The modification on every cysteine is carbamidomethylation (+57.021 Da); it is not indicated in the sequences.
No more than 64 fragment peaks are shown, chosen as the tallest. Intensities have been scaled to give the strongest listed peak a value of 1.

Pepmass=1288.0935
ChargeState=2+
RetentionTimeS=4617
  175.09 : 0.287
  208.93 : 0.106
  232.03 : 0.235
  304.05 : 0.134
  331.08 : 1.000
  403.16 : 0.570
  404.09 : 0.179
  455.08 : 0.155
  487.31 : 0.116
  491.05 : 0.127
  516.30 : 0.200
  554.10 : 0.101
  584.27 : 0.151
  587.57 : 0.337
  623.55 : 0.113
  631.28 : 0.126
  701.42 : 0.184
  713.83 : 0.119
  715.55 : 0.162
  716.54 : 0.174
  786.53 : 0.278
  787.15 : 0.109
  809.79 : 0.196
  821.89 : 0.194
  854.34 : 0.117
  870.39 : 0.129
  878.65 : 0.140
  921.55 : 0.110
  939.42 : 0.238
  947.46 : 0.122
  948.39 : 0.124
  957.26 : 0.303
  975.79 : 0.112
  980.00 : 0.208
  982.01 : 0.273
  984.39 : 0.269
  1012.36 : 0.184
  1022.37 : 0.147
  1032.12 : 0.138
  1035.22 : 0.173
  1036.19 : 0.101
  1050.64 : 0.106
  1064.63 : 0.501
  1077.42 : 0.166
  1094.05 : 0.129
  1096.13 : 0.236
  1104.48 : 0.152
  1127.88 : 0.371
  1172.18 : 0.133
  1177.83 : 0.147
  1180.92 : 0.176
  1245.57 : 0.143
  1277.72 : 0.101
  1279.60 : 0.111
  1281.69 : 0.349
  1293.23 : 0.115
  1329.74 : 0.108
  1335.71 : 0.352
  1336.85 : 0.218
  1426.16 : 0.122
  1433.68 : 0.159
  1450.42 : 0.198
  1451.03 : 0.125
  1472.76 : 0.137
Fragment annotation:
ion	m/z
b3	331.08
y3	403.16
y9	1064.63
y12	1335.71
y5	587.57
y1	175.09
y7	786.53
b2	232.03
y12 M+1	1336.85
y4	516.30
b6	701.42
y3 M+1	404.09
y6	715.55
y13-NH3	1433.68
y10	1177.83
y2	304.05
Suggested sequence: CAVIEQCTYDGTIYDAQAIVER
Conf.: confident
Mods: only the fixed ones
Formula: C109H171N29O39S2
Explained intensity: 39%
Bonds covered: 13 of 21

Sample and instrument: The biological source of the sample is Methylorubrum extorquens PA1. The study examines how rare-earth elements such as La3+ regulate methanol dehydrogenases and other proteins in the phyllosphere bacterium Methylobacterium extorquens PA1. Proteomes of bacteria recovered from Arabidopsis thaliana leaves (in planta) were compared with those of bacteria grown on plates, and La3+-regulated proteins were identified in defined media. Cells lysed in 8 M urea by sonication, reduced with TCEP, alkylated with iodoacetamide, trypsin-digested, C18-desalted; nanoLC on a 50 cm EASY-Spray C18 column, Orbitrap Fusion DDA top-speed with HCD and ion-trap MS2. Recorded for this sample: strain: PA1; material: bacterial cells. The peptides result from digestion with trypsin. For these measurements the instrument was Orbitrap Fusion and fragmentation was done by HCD. Fragments were measured at unit resolution, so match them within 0.5 m/z.